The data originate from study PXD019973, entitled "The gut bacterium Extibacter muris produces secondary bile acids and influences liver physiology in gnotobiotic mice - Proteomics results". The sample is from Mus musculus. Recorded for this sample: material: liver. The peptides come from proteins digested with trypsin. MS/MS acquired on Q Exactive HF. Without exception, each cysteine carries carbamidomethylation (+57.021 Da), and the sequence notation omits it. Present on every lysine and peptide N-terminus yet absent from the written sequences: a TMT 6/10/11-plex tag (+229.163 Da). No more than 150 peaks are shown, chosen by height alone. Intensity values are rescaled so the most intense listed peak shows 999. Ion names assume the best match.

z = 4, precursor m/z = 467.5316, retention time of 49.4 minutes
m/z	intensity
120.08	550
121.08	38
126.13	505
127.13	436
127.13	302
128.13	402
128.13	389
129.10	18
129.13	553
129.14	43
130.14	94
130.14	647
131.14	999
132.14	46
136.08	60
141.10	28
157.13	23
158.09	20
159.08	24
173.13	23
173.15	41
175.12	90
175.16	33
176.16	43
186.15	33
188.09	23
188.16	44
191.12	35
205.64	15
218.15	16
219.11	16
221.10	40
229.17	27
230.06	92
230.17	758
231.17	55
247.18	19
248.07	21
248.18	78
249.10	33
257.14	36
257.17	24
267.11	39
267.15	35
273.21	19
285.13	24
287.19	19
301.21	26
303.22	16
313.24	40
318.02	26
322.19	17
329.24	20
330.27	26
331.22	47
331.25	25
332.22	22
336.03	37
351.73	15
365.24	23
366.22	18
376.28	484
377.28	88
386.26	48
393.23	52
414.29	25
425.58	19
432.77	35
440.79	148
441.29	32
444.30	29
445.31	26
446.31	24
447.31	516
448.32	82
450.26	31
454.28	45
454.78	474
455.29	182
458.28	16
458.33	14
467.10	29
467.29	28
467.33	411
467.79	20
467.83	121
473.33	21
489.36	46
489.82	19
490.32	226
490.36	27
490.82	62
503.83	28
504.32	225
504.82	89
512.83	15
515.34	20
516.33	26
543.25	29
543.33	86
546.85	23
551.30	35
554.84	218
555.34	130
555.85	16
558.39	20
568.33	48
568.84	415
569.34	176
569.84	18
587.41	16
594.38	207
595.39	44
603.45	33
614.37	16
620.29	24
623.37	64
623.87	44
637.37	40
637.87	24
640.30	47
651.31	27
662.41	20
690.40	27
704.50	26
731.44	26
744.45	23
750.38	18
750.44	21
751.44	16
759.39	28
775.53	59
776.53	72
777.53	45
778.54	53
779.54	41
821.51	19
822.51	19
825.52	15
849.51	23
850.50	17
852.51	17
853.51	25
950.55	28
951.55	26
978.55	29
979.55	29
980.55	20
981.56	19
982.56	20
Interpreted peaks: 376.28 = y1 | 447.31 = y2 | 594.38 = y3 | 731.44 = y4 | 366.22 = y4²⁺ | 393.23 = b1 | 450.26 = b2 | 551.30 = b3 | 454.78 = b4²⁺ | 504.32 = b5²⁺ | 568.84 = b6²⁺ | 637.37 = b7²⁺ | 365.24 = a1 | 159.08 = GT internal | 191.12 = FA-CO internal | 219.11 = FA internal | 249.10 = EH-H2O internal | 257.14 = HF-CO internal | 267.11 = EH internal | 285.13 = HF internal | 516.33 = GTK internal | 120.08 = imm(F) | 136.08 = imm(Y) | 230.17 = cleaved tag | 126.13 = reporter | 127.13 = reporter | 127.13 = reporter | 128.13 = reporter | 128.13 = reporter | 129.13 = reporter | 129.14 = reporter | 130.14 = reporter | 130.14 = reporter | 131.14 = reporter | 121.08 = imm(F)+i | 132.14 = reporter+i | 231.17 = cleaved tag+i | 377.28 = y1+i | 448.32 = y2+i | 455.29 = b4²⁺+i | 504.82 = b5²⁺+i | 569.34 = b6²⁺+i | 569.84 = b6²⁺+2i | 595.39 = y3+i | 637.87 = b7²⁺+i
Likeliest peptide: YGTKVEHFAK - 99%
Molecular formula: C79[13C]12H142N17[15N]3O21
Theoretical neutral mass: 1866.0972 Da
Mass error: +0.0 ppm
Share of listed intensity explained: 69%
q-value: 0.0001
Species: Mus musculus
Order not fixed by the main ion series: none